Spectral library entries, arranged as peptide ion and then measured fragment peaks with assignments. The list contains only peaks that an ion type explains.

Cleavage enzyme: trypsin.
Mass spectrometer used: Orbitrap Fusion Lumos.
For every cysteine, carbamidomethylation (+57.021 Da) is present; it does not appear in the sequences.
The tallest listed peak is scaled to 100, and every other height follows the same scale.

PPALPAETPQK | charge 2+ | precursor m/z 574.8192
BEGIN PEAKS
129.102; 41 (y1-H2O),
130.086; 15 (y1-NH3),
147.113; 30 (y1),
169.097; 31 (internal PA),
226.118; 13 (internal PQ),
231.097; 10 (internal ET),
258.144; 23 (y2-NH3),
266.149; 16 (b3),
282.181; 11 (internal PAL),
351.239; 14 (a4),
372.224; 41 (y3),
379.233; 25 (b4),
473.271; 10 (y4),
676.362; 14 (b7),
770.402; 100 (y7),
777.407; 24 (b8),
883.487; 12 (y8),
954.521; 18 (y9),
1051.574; 51 (y10)
END PEAKS
ID confidence: secure